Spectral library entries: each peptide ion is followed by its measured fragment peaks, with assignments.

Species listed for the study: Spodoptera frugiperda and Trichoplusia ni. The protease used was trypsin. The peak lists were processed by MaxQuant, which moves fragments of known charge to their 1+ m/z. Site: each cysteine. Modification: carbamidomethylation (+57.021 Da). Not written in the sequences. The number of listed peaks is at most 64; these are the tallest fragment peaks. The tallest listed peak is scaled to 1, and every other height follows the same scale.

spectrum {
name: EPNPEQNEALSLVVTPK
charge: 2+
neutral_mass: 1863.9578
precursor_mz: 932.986
110.072=0.093 120.081=0.067 129.102=0.212[y1-H2O] 130.086=0.110[y1-NH3]
147.113=0.276[y1] 175.119=0.087 181.097=0.110 183.055=0.065
191.081=0.091 195.076=0.117 199.108=0.283[a2] 201.124=0.091[int(LS)]
207.100=0.072 209.091=0.100[b2-H2O] 212.103=0.209[int(PN)] 226.119=0.061
226.155=0.173[y2-H2O] 227.103=0.459[b2] 244.130=0.058 244.166=1.000[y2]
300.192=0.067[int(SLV)] 301.187=0.153 306.108=0.081 315.131=0.063[int(NEA)]
323.135=0.850[b3-H2O] 341.146=0.197[b3] 345.213=0.636[y3] 355.161=0.294[int(PEQ)]
375.235=0.055 387.133=0.092 392.193=0.073 426.272=0.094[y4-H2O]
444.282=0.163[y4] 452.173=0.063 469.202=0.147[int(NPEQ)] 521.234=0.072
532.203=0.141 543.351=0.166[y5] 549.229=0.192[b5-H2O] 598.247=0.141[int(PEQNE)]
656.434=0.083[y6] 669.282=0.074[int(PEQNEA)] 677.290=0.056[b6-H2O] 743.467=0.255[y7]
856.554=0.168[y8] 920.368=0.190[b8-H2O] 927.588=0.248[y9] 965.463=0.069
991.410=0.061[b9-H2O] 1005.448=0.066 1009.422=0.102[b9] 1056.632=0.166[y10]
1081.554=0.102 1119.536=0.134 1170.676=0.322[y11] 1191.525=0.159[b11-H2O]
1280.724=0.058[y12-H2O] 1281.702=0.130[y12-NH3] 1298.734=0.156[y12] 1346.667=0.074
1427.773=0.070[y13] 1489.788=0.058 1507.807=0.175[y14-NH3] 1524.827=0.404[y14]
}
Posterior probability: 99%

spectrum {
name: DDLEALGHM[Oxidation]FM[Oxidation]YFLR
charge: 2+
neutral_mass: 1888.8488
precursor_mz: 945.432
110.072=0.352[immonium H] 120.081=0.565[immonium F] 129.102=0.299 130.086=0.121
136.076=0.241[immonium Y] 147.113=0.183 169.134=0.103 175.119=0.664[y1]
183.149=0.138 195.089=0.163 197.129=0.121 199.180=0.122
201.123=0.177 211.143=0.161 212.103=0.101 215.139=0.097
226.083=0.261 226.118=0.147 229.130=0.113 231.061=0.260[b2]
234.124=0.161 242.150=0.113[int(ALG)] 243.134=0.342 244.093=0.172
245.130=0.161 262.119=0.170 286.141=0.101 288.203=0.159[y2]
297.157=0.119 298.141=0.128 314.168=0.370[int(LEA)] 316.148=0.157[a3]
326.171=0.092 343.162=0.128 344.145=0.528[b3] 375.202=0.190
435.270=0.111[y3] 473.188=0.432[b4] 544.225=0.306[b5] 556.773=0.191
557.306=0.357 598.335=0.137[y4] 681.367=0.093 823.395=0.134[a8]
828.439=0.335[y6-CH4SO] 851.393=0.103[b8] 892.449=0.130 911.480=0.477
913.460=0.114 956.555=0.132 975.479=0.336[y7-CH4SO] 1048.535=0.502
1105.560=1.000 1112.536=0.150[y8-CH4SO] 1169.557=0.831[y9-CH4SO] 1218.646=0.432
1233.566=0.122[y9] 1282.649=0.093[y10-CH4SO] 1289.681=0.354 1353.673=0.133[y11-CH4SO]
1353.684=0.100 1476.730=0.141 1761.859=0.234 1826.867=0.170
}
Posterior probability: 99%

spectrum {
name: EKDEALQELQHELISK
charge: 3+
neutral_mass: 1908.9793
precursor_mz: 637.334
110.072=0.366[immonium H] 120.081=0.434 129.102=1.000[y1-H2O] 130.086=0.190[y1-NH3]
131.118=0.062 136.076=0.238 147.113=0.266[y1] 155.082=0.058
157.134=0.116 173.128=0.052 175.119=0.260 183.056=0.056
185.129=0.077 185.165=0.053 199.108=0.053 199.181=0.047
201.123=0.367 212.103=0.064 216.134=0.083[y2-H2O] 217.081=0.044
222.123=0.099 229.118=0.198 234.124=0.082 234.145=0.315[y2]
240.134=0.252[b2-H2O] 242.150=0.054 244.166=0.087 245.076=0.168
267.109=0.061 277.119=0.053 288.203=0.046 316.114=0.200[int(DEA)]
337.150=0.048 347.229=0.062[y3] 355.161=0.095[b3-H2O] 409.219=0.119
460.315=0.061[y4] 491.225=0.043 493.279=0.046[int(HELI)] 508.252=0.050[int(ELQH)]
555.241=0.078[b5-H2O] 589.359=0.059[y5] 619.290=0.060 668.325=0.045[b6-H2O]
694.324=0.061 696.319=0.046 726.423=0.089[y6] 727.414=0.051
750.384=0.044 755.447=0.087 791.414=0.052 803.400=0.047
837.460=0.282 854.475=0.057[y7] 861.413=0.056 878.440=0.064
967.560=0.063[y8] 1026.487=0.123 1096.603=0.086[y9] 1207.634=0.139[y10-NH3]
1211.561=0.113 1271.697=0.092 1348.620=0.058 1432.669=0.062[b12-H2O]
}
Posterior probability: 99%

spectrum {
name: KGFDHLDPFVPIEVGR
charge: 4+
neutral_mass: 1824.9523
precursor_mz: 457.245
110.071=0.184[immonium H] 115.087=0.166 116.071=0.221 120.081=0.820[immonium F]
129.102=0.302 130.086=0.092 136.076=0.145 147.113=0.179
158.092=0.131[y1-NH3] 172.108=0.058 175.119=0.422[y1] 183.055=0.059
183.114=0.087 183.149=0.488[int(PI-CO)] 185.092=0.054 185.165=0.167
187.144=0.077 197.129=0.054[int(VP)] 199.181=0.073 201.123=0.149
211.108=0.059 211.144=0.154[int(PI)] 213.159=0.080 215.113=0.134[y2-NH3]
215.139=0.053[int(IE-CO)] 217.133=0.340[int(PF-CO)] 231.095=0.067 232.140=0.177[y2]
233.165=0.118 243.133=0.055[int(IE)] 245.128=0.138[int(PF)] 260.197=0.116
292.129=0.052 314.182=0.060[y3-NH3] 325.212=0.311 331.208=0.447[y3]
340.186=0.095[int(PIE)] 398.194=0.067[b7-H2O 2+] 421.255=0.052 422.260=0.057
424.744=0.121 425.260=0.075 442.237=0.193[y4-H2O] 460.251=1.000[y4]
537.290=0.056 573.335=0.420[y5] 585.276=0.098[b5] 651.301=0.068
652.302=0.190 670.388=0.872[y6] 685.294=0.058 698.362=0.060[b6]
700.362=0.109 795.373=0.204[b7-H2O] 796.359=0.189[b7-NH3] 799.374=0.121
800.395=0.073 813.387=0.930[b7] 910.442=0.477[b8] 915.433=0.252
1029.515=0.437[a9] 1057.510=0.883[b9] 1128.581=0.056[a10] 1156.575=0.211[b10]
}
Posterior probability: 99%